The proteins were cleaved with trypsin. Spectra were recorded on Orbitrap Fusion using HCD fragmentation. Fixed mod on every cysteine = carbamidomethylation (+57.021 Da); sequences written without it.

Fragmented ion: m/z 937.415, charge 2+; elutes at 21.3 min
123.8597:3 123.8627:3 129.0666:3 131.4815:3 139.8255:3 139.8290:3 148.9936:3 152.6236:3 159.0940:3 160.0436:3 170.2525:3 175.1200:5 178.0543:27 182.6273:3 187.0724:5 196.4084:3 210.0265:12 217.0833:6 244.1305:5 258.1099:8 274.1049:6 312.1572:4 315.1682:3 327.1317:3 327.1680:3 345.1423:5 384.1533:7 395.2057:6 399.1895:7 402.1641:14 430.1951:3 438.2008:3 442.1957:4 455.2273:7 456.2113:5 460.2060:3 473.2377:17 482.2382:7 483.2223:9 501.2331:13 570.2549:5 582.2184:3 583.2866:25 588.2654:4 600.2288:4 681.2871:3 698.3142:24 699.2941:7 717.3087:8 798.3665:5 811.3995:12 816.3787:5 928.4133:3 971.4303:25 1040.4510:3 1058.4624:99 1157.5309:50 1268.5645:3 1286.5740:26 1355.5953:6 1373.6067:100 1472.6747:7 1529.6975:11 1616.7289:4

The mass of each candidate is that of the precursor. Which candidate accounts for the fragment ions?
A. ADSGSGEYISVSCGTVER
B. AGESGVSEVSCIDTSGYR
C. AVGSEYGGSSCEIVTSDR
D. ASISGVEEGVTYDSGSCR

Result: B, AGESGVSEVSCIDTSGYR. Matching b and y ions: 3 for A, 22 for B, 2 for C and 1 for D.

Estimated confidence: 99%
Assigned peaks: 1373.6067 y12; 1058.4624 y9; 1157.5309 y10; 1286.5740 y11; 971.4303 y8; 583.2866 y5; 698.3142 y6; 473.2377 a6; 402.1641 b5; 501.2331 b6; 811.3995 y7; 1529.6975 y14; 483.2223 b6-H2O; 258.1099 b3; 717.3087 b8; 482.2382 y4; 384.1533 b5-H2O; 1472.6747 y13; 699.2941 b8-H2O; 1355.5953 y12-H2O; 274.1049 internal GES; 217.0833 internal ES; 395.2057 y3; 345.1423 b4; 816.3787 b9; 244.1305 internal SGV; 798.3665 b9-H2O; 187.0724 internal GE; 570.2549 b7-H2O; 175.1200 y1; 588.2654 b7; 1616.7289 y15; 129.0666 b2; 681.2871 y6-NH3; 928.4133 parent-H2O++; 1040.4510 y9-H2O; 327.1317 b4-H2O; 1268.5645 y11-H2O